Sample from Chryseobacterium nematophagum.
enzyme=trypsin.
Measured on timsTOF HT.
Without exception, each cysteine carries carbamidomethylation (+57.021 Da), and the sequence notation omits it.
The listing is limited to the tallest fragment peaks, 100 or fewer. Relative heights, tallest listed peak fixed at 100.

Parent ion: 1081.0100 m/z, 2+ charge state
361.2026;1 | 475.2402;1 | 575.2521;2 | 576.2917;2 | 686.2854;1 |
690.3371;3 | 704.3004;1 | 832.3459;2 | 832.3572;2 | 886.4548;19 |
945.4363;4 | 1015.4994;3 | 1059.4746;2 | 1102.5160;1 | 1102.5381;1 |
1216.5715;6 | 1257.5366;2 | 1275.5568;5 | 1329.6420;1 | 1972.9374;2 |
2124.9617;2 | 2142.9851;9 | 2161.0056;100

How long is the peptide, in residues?
The peptide is 19 residues long.

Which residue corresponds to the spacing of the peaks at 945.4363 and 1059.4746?
Gap of 114.0383 observed, consistent with residue mass 114.0429 for asparagine (N).

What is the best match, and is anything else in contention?
GMGLTDEQINSEPVNTNWR, probability 0.99

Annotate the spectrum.
y2 (361.2026), y3 (475.2402), b6 (575.2521), y4 (576.2917), b7-H2O (686.2854), y5 (690.3371), b7 (704.3004), b8 (832.3459), y7 (886.4548), b9 (945.4363), y8 (1015.4994), b10 (1059.4746), y9 (1102.5381), y10 (1216.5715), b12-H2O (1257.5366), b12 (1275.5568), y11 (1329.6420), y17 (1972.9374), precursor (2161.0056)

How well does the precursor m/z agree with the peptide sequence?
Calculated m/z: 1081.0026; error: +6.9 ppm.

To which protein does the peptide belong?
SusC/RagA family TonB-linked outer membrane protein (D1632_03595, A0A3M7LG26), residues 212 to 230.

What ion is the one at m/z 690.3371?
Peak at m/z 690.3371, assigned y5: the last 5 residues (NTNWR), charge 1+.

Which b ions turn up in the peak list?
b6, b7, b8, b9, b10 and b12.